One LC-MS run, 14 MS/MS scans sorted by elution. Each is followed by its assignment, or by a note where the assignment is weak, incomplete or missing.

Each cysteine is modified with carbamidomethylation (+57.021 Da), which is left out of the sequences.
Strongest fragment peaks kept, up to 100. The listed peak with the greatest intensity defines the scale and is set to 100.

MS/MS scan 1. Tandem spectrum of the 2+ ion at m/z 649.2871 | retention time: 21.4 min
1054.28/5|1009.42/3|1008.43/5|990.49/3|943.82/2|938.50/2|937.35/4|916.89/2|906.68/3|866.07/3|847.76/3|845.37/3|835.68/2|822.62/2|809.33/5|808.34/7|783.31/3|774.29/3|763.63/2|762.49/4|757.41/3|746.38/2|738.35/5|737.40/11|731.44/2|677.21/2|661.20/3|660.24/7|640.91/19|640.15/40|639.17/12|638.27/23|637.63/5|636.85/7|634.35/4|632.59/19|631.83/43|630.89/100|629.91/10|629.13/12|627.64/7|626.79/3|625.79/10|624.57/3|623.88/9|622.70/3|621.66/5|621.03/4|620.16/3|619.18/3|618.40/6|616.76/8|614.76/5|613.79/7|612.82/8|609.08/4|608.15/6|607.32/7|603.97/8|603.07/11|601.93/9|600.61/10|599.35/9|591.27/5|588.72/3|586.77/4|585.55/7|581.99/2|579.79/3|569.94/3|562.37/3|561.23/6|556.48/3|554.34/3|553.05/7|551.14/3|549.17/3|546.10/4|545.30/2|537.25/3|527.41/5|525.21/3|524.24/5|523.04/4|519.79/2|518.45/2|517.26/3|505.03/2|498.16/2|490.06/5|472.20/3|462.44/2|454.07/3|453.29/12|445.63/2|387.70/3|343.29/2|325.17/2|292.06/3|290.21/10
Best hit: GDSTEAVNAYN(deam)R, probability 99%
Ions assigned: 290.21: y(2) | 453.29: y(3) | 472.20: b(5)-H2O | 524.24: y(4) | 561.23: b(6) | 562.37: b(6) 13C | 638.27: y(5) | 639.17: y(5) 13C | 640.15: prec-H2O^2 | 660.24: b(7) | 661.20: b(7) 13C | 737.40: y(6) | 738.35: y(6) 13C | 774.29: b(8) | 808.34: y(7) | 809.33: y(7) 13C | 845.37: b(9) | 937.35: y(8) | 938.50: y(8) 13C | 990.49: b(10)-H2O | 1008.43: b(10) | 1009.42: b(10) 13C

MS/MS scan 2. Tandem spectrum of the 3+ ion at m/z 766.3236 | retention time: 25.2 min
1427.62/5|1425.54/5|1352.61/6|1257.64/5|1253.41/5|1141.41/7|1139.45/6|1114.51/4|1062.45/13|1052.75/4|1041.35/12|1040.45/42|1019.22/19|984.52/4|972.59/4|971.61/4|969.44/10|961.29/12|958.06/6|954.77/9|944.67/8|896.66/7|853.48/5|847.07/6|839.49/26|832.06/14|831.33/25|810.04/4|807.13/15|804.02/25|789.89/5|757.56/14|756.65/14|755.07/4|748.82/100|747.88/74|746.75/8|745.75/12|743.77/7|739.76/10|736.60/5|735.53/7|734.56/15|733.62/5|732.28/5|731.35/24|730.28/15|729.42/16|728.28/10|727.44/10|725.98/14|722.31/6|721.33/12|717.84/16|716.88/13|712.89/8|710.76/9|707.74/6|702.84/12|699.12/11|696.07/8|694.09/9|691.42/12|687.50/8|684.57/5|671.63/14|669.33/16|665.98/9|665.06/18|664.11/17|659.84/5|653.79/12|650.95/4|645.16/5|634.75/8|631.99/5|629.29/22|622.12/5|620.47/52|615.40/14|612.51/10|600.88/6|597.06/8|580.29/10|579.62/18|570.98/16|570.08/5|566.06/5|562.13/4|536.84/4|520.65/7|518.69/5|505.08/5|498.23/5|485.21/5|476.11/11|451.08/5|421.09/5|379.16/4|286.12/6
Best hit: EREGDNDENVVADYADQN(deam)SR, probability 50%; alternatively EREGDNDENVVADYADQ(deam)NSR, probability 50%
These differ only in where the modification sits.
Ions assigned, assuming the first: 286.12: b(2) | 485.21: y(8)^2 | 579.62: b(10)^2 | 629.29: b(11)^2 | 665.06: b(12)^2 | 691.42: y(6) | 804.02: b(14)^2 | 839.49: b(15)^2 | 961.29: b(17)^2 | 969.44: y(8) | 1040.45: y(9) | 1139.45: y(10) | 1257.64: b(11) | 1352.61: y(12) | 1425.54: b(13)-H2O

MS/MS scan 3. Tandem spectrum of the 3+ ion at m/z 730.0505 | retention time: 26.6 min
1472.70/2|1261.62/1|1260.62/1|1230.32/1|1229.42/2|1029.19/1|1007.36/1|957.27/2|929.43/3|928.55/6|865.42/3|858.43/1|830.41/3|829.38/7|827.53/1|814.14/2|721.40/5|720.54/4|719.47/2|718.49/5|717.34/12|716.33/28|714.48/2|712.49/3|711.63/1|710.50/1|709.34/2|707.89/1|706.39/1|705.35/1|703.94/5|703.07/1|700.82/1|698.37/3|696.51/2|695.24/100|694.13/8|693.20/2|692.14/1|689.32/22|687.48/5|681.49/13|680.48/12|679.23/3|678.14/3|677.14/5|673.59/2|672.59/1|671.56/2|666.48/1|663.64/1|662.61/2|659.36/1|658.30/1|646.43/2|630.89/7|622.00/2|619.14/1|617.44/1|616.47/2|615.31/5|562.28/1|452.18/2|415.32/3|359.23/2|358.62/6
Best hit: VKEEEVTTSSGIVLPGSAQEK, probability 90%
Ions assigned: 358.62: y(7)^2 | 415.32: y(8)^2 | 615.31: b(5) | 616.47: b(5) 13C | 622.00: b(12)-H2O^2 | 630.89: b(12)^2 | 680.48: b(13)^2 | 687.48: y(14)^2 | 698.37: y(7)-H2O | 714.48: b(6) | 716.33: y(7) | 717.34: y(7) 13C | 814.14: b(16)^2 | 829.38: y(8) | 830.41: y(8) 13C | 928.55: y(9) | 929.43: y(9) 13C | 957.27: b(19)^2

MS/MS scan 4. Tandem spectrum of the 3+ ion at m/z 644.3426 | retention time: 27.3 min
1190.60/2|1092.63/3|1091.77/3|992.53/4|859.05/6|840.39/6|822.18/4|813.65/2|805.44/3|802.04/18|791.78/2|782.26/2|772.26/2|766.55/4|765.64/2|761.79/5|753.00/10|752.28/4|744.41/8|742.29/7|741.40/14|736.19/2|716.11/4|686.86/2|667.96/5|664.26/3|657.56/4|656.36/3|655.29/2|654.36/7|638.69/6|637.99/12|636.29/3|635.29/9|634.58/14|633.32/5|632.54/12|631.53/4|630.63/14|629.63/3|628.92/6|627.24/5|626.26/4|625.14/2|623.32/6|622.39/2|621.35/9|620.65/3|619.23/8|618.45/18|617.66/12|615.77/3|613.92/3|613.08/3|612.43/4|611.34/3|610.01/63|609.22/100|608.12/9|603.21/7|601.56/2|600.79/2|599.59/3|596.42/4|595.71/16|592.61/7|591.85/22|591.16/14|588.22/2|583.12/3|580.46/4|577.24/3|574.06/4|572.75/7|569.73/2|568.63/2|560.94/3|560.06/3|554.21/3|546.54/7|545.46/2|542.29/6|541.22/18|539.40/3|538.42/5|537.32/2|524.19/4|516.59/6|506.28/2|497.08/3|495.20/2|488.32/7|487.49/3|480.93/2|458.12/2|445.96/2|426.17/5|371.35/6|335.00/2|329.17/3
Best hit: NTLVGHQLEVVSLN(deam)HNR, probability 80%; alternatively NTLVGHQLEVVSLNHN(deam)R, probability 20%
These differ only in where the modification sits.
Ions assigned, assuming the first: 329.17: b(3) | 426.17: y(3) | 541.22: y(4) | 542.29: y(4) 13C | 591.16: y(10)^2 | 595.71: b(11)^2 | 630.63: b(12)-H2O^2 | 654.36: y(5) | 741.40: y(6) | 742.29: y(6) 13C | 802.04: y(14)^2 | 840.39: y(7) | 992.53: b(9) | 1190.60: b(11)

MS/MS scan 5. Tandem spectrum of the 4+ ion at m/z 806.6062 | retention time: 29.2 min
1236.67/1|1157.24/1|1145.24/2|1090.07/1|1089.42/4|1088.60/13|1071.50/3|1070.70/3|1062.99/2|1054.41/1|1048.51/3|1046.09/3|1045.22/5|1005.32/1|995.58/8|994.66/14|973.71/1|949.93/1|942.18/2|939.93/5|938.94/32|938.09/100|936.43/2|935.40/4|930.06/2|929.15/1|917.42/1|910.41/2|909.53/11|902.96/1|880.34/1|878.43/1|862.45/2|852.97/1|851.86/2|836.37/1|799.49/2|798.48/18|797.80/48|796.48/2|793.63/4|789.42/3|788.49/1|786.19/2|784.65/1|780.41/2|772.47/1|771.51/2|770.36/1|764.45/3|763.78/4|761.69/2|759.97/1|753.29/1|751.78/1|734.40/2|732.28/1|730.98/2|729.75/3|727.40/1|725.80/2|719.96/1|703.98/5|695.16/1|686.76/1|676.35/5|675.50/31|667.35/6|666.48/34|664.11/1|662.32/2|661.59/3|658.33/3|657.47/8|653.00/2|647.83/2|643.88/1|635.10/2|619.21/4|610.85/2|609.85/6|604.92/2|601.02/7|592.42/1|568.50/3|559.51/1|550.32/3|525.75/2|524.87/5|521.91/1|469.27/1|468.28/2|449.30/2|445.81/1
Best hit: GATHPAN(deam)GEVISTLGDDEMEVGMGQHGEGGGGR, probability 75%; alternatively none of these, probability 25%
Ions assigned: 675.50: b(14)^2 | 851.86: y(17)^2 | 909.53: y(18)^2 | 935.40: b(10) | 936.43: b(10) 13C | 938.09: y(19)^2 | 994.66: y(20)^2 | 1045.22: y(21)^2 | 1048.51: b(11) | 1088.60: y(22)^2 | 1145.24: y(23)^2

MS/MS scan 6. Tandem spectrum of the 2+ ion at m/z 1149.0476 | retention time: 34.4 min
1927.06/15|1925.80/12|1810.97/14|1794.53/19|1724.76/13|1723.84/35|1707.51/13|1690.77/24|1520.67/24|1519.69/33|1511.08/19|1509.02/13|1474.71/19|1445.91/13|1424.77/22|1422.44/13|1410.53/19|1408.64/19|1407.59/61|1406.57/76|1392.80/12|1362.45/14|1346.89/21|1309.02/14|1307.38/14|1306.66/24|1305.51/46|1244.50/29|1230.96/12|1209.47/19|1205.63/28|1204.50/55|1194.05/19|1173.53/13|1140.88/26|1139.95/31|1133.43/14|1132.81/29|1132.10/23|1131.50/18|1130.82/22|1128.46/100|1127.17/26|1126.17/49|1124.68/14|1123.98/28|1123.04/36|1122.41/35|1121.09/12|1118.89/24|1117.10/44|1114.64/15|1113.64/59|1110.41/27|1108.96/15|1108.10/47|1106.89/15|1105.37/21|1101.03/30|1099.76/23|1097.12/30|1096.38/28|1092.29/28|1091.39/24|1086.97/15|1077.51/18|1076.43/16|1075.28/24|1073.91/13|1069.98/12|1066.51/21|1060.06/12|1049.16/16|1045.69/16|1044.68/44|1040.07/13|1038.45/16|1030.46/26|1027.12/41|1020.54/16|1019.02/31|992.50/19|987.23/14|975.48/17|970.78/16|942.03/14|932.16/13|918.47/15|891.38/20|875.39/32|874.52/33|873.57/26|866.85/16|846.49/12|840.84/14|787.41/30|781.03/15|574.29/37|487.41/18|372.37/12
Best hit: M(ox)ITDMGLLTTCGLSNVSN(deam)GAPK, probability 55%; alternatively MITDM(ox)GLLTTCGLSNVSN(deam)GAPK, probability 45%
These differ only in where the modification sits.
Ions assigned, assuming the first: 372.37: y(4) | 487.41: y(5) | 574.29: y(6) | 787.41: y(8) | 873.57: b(8)-H2O | 874.52: y(9) | 891.38: b(8) | 992.50: b(9) | 1019.02: y(20)^2 | 1044.68: y(11) | 1045.69: y(11) 13C | 1139.95: prec-H2O^2 | 1204.50: y(12) | 1205.63: y(12) 13C | 1305.51: y(13) | 1306.66: y(13) 13C | 1406.57: y(14) | 1407.59: y(14) 13C | 1519.69: y(15) | 1520.67: y(15) 13C | 1723.84: b(16) | 1724.76: b(16) 13C | 1810.97: b(17) | 1925.80: b(18)

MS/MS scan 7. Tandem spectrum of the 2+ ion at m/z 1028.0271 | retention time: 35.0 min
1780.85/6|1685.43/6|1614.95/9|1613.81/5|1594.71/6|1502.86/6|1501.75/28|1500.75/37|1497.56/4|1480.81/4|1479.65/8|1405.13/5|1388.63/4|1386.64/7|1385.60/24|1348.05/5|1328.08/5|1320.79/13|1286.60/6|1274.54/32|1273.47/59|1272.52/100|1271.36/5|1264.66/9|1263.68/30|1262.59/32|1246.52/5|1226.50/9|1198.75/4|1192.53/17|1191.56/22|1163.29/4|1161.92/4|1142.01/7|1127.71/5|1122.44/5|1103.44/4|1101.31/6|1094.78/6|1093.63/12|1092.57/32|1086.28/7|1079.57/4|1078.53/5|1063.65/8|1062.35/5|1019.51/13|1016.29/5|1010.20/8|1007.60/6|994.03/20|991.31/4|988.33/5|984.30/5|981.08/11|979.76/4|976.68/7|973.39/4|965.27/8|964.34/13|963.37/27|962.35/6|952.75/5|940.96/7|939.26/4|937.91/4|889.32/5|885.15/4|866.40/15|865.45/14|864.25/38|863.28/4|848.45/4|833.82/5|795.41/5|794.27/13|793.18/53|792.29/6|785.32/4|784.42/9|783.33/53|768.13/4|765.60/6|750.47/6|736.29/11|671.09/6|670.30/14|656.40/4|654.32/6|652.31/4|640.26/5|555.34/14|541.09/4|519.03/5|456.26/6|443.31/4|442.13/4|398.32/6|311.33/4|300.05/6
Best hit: AVEAAIDLPLVVAGCN(deam)NAEK, probability 75%; alternatively AVEAAIDLPLVVAGCNN(deam)AEK, probability 20%
These differ only in where the modification sits.
Ions assigned, assuming the first: 300.05: b(3) | 442.13: b(5) | 555.34: b(6) | 652.31: b(7)-H2O | 670.30: b(7) | 736.29: y(6) | 783.33: b(8) | 784.42: b(8) 13C | 793.18: y(7) | 794.27: y(7) 13C | 864.25: y(8) | 963.37: y(9) | 964.34: y(9) 13C | 1062.35: y(10) | 1092.57: b(11) | 1093.63: b(11) 13C | 1191.56: b(12) | 1192.53: b(12) 13C | 1262.59: b(13) | 1263.68: b(13) 13C | 1272.52: y(12) | 1273.47: y(12) 13C | 1385.60: y(13) | 1386.64: y(13) 13C | 1479.65: b(15) | 1480.81: b(15) 13C | 1500.75: y(14) | 1501.75: y(14) 13C | 1594.71: b(16) | 1613.81: y(15)

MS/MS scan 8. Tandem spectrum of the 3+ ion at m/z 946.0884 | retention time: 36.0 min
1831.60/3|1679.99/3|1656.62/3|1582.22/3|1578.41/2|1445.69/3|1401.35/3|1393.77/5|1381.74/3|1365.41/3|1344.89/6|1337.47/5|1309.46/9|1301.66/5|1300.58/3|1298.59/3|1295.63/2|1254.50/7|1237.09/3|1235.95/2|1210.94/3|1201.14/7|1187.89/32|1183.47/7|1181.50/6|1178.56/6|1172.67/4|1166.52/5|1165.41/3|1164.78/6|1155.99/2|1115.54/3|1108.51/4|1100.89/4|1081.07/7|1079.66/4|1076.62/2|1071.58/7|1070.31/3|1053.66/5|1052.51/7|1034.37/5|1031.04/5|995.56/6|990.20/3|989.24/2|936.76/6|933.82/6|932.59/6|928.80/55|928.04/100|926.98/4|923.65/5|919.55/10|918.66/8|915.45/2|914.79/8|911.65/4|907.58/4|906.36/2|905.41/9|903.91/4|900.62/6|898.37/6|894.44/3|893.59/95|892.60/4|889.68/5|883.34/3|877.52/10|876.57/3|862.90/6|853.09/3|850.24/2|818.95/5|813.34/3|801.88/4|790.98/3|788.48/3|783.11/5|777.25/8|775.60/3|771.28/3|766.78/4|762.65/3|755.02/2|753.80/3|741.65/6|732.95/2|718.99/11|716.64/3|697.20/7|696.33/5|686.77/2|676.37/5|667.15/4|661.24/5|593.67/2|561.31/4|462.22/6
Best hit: MESANYSDDGIATVSLEEFTNVDEAK with an M+1 precursor, probability 90%
Ions assigned: 561.31: y(5) | 696.33: b(6) | 718.99: b(14)-H2O^2 | 898.37: b(8) | 905.41: y(8)-H2O | 906.36: y(8)-H2O 13C | 1052.51: y(9) | 1053.66: y(9) 13C | 1070.31: b(10) | 1165.41: b(11)-H2O | 1181.50: y(10) | 1183.47: b(11) | 1187.89: b(22)^2 | 1254.50: b(12) | 1309.46: b(24)^2 | 1381.74: y(12)

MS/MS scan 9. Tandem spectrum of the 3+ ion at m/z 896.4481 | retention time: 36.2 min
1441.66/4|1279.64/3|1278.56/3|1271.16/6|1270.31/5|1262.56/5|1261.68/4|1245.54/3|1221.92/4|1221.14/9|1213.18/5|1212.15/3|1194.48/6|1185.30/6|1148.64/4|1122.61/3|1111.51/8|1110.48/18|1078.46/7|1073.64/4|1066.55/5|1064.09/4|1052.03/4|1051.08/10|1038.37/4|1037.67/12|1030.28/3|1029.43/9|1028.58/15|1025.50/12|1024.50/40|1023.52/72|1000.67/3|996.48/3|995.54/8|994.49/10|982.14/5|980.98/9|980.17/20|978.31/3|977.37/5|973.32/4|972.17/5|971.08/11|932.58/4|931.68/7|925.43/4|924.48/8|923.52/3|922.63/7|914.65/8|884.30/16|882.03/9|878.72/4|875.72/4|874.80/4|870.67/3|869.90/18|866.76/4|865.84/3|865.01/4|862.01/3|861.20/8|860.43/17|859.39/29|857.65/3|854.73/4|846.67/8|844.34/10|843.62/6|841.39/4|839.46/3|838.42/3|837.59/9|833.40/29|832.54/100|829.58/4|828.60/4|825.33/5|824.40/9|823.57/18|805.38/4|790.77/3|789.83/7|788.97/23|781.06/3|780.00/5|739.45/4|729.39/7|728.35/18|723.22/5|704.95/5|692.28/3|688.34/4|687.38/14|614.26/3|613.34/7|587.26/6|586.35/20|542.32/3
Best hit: IWELADPVVSPAYTDGLN(deam)GTPNEVK with an M+1 precursor, probability 90%
Ions assigned: 542.32: b(4) | 586.35: y(5) | 587.26: y(5) 13C | 613.34: b(5) | 687.38: y(6) | 688.34: y(6) 13C | 704.95: y(13)^2 | 728.35: b(6) | 729.39: b(6) 13C | 788.97: y(15)^2 | 823.57: y(16)-H2O^2 | 832.54: y(16)^2 | 841.39: y(8)-H2O | 859.39: y(8) | 860.43: y(8) 13C | 882.03: y(17)^2 | 914.65: b(17)^2 | 924.48: b(8) | 925.43: b(8) 13C | 971.08: y(19)-H2O^2 | 980.17: y(19)^2 | 1023.52: b(9) | 1024.50: b(9) 13C | 1028.58: y(20)-H2O^2 | 1037.67: y(20)^2 | 1051.08: b(20)^2 | 1110.48: b(10) | 1111.51: b(10) 13C | 1221.14: b(23)^2 | 1245.54: y(12) | 1441.66: b(13)

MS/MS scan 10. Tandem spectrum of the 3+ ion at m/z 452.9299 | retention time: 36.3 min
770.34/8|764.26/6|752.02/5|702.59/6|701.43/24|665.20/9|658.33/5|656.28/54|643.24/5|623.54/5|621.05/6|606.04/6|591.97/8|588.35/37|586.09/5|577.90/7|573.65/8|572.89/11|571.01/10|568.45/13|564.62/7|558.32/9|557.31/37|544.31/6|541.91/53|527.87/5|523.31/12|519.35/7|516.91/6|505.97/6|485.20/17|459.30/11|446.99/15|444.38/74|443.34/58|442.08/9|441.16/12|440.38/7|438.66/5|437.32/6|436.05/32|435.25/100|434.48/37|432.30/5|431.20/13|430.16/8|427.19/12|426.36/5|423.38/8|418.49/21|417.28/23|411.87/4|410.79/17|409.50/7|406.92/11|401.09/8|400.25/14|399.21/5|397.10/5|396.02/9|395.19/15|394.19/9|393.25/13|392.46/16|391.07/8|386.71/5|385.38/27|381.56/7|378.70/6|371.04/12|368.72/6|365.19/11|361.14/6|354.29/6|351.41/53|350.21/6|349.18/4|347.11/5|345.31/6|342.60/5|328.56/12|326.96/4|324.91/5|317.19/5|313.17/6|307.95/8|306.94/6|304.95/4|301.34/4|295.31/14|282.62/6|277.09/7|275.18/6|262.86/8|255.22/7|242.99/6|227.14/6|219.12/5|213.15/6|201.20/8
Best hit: AN(deam)GSLLVLEALQK, probability 95%
Ions assigned: 275.18: y(2) | 313.17: b(4)-H2O | 351.41: y(6)^2 | 385.38: b(8)^2 | 427.19: b(5)-NH3 | 446.99: prec-H2O^3 | 459.30: y(4) | 485.20: b(10)^2 | 541.91: b(11)^2 | 557.31: b(6) or y(10)^2 | 588.35: y(5) | 656.28: b(7) | 701.43: y(6) | 702.59: y(6) 13C

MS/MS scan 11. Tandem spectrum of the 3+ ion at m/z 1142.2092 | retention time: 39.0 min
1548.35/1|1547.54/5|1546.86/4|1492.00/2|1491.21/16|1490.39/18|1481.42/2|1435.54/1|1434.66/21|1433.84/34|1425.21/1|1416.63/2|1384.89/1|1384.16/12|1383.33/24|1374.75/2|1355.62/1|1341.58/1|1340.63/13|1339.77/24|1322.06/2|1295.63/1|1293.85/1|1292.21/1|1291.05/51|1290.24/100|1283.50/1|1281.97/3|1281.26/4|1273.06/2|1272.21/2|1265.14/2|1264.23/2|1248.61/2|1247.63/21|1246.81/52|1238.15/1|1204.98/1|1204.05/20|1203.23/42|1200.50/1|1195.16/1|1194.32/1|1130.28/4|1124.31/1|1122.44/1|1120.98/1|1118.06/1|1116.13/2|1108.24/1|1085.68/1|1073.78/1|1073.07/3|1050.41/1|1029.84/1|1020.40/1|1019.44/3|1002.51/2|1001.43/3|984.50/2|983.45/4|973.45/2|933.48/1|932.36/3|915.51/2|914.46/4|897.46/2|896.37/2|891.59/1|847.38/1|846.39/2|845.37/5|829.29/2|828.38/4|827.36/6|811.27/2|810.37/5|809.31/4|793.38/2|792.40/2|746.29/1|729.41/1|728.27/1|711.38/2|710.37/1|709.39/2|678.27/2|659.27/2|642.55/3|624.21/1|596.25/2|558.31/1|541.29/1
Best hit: GNCILTSVSSPYSLYNAEIASFTTGDLYDHK with an M+1 precursor, probability 99%
Ions assigned: 827.36: b(8)-H2O | 845.37: b(8) | 846.39: b(8) 13C | 932.36: b(9) | 933.48: b(9) 13C | 1001.43: b(10)-H2O | 1019.44: b(10) | 1020.40: b(10) 13C | 1073.07: y(19)^2 | 1203.23: y(21)^2 | 1246.81: y(22)^2 | 1290.24: y(23)^2 | 1339.77: y(24)^2 | 1383.33: y(25)^2 | 1433.84: y(26)^2 | 1490.39: y(27)^2 | 1546.86: y(28)^2

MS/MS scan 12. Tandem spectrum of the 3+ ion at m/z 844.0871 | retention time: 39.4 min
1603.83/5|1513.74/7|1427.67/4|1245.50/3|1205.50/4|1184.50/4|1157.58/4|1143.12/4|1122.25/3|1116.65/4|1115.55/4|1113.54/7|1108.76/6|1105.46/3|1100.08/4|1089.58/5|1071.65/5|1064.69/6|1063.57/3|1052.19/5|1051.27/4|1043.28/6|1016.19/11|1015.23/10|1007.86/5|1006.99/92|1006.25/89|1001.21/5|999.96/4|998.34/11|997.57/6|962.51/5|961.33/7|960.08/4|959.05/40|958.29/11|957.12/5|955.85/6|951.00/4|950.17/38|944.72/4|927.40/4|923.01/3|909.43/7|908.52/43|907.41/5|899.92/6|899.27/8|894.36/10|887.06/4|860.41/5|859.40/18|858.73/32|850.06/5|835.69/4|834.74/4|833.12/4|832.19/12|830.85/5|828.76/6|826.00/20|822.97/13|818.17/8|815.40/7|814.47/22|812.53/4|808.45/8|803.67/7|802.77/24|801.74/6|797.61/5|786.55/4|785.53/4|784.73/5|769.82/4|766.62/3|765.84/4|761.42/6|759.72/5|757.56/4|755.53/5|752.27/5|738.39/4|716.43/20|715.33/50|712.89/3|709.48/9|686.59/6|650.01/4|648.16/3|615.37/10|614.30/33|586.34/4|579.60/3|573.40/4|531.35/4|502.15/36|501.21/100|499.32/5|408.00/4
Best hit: N(deam)AQIASDFLQDNVDALVTIPNDR, probability 70%; alternatively NAQ(deam)IASDFLQDNVDALVTIPNDR, probability 25%
These differ only in where the modification sits.
Ions assigned, assuming the first: 499.32: b(5) | 501.21: y(4) | 502.15: y(4) 13C | 586.34: b(6) | 614.30: y(5) | 615.37: y(5) 13C | 709.48: b(13)^2 | 715.33: y(6) | 716.43: y(6) 13C | 802.77: b(15)^2 | 814.47: y(7) | 815.40: y(7) 13C | 858.73: b(16)^2 | 908.52: b(17)^2 | 950.17: b(18)-H2O^2 | 959.05: b(18)^2 | 1015.23: b(19)^2 | 1052.19: y(19)^2 | 1089.58: b(10) | 1113.54: y(10) | 1603.83: b(15)

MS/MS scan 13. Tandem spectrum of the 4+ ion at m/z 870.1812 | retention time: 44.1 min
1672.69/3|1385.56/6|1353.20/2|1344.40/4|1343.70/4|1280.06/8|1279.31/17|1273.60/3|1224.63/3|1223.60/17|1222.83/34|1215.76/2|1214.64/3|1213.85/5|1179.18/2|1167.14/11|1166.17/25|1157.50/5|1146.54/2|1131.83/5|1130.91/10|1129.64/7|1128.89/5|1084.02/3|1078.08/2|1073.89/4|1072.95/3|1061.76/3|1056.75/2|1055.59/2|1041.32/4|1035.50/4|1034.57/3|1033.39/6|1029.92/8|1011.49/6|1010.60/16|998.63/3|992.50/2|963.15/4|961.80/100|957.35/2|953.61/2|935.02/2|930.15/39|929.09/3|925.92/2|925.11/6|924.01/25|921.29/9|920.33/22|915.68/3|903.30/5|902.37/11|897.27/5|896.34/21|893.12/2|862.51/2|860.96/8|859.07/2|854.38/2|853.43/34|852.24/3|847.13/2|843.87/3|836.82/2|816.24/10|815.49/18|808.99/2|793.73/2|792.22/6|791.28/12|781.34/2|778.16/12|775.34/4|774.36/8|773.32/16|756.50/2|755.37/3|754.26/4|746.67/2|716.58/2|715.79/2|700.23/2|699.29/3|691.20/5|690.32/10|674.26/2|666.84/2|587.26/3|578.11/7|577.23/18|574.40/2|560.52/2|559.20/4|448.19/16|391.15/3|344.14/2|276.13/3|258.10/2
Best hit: AGVEEGMVPGGGSAFIETLDKVDALIETLEGDEK with an M+1 precursor, probability 99%
Ions assigned: 276.13: y(2) | 391.15: y(3) | 448.19: y(4) | 559.20: y(5)-H2O | 577.23: y(5) | 578.11: y(5) 13C | 674.26: b(7) | 690.32: y(6) | 691.20: y(6) 13C | 773.32: b(8) | 791.28: y(7) | 792.22: y(7) 13C | 920.33: y(8) | 921.29: y(8) 13C | 1033.39: y(9) | 1034.57: y(9) 13C | 1072.95: b(22)^2 | 1129.64: y(10)-NH3 | 1146.54: y(10) | 1166.17: b(24)^2 | 1222.83: b(25)^2 | 1279.31: b(26)^2

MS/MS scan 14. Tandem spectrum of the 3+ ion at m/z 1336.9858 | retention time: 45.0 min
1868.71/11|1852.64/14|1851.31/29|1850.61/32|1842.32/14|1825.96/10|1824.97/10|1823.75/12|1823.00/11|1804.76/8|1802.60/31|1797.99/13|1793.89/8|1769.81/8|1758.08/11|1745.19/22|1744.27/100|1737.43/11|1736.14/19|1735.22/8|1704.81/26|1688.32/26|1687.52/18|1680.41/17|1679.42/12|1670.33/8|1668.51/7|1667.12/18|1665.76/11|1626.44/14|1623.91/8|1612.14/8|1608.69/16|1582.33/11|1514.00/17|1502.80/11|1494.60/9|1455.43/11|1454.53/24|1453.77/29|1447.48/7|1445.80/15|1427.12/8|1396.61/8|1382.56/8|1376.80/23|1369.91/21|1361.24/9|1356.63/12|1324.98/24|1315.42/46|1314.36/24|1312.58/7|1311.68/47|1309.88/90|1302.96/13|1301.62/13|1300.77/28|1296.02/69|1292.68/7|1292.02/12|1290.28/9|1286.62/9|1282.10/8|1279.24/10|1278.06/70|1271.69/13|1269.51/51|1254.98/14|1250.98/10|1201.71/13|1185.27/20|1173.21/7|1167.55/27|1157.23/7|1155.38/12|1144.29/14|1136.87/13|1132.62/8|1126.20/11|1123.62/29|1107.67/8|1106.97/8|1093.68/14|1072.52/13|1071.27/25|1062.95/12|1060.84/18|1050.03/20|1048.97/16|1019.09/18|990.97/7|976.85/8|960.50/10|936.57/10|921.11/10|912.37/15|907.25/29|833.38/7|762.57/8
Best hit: HLIEPGDFTIEELESIFGLADNIIANQDDYIDVCK with an M+2 precursor, probability 75%; alternatively HLIEPGDFTIEELESIFGLADN(deam)IIANQDDYIDVCK with an M+1 precursor, probability 20%
Either deamidation, or the instrument picked a heavier isotope.
Ions assigned, assuming the first: 762.57: b(7) | 912.37: y(7) | 1019.09: y(18)^2 | 1071.27: b(19)^2 | 1123.62: b(10) | 1155.38: y(9) or b(21)-H2O^2 | 1269.51: y(10) | 1278.06: b(23)^2 | 1453.77: y(12) | 1623.91: b(14) | 1687.52: b(30)^2 | 1744.27: b(31)^2 | 1758.08: y(31)^2 | 1850.61: b(33)^2

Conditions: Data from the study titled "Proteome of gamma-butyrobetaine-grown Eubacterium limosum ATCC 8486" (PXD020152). Sample from Eubacterium limosum. The sample: strain: ATCC 8486; genome: CP019962.1; material: cells; treatment: gamma-butyrobetaine as growth substrate; dose: 50 mM; medium: defined anaerobic low salt medium. The enzyme used for digestion was trypsin. The mass spectrometer was Orbitrap Fusion. Fragment m/z values are accurate only to about 0.5.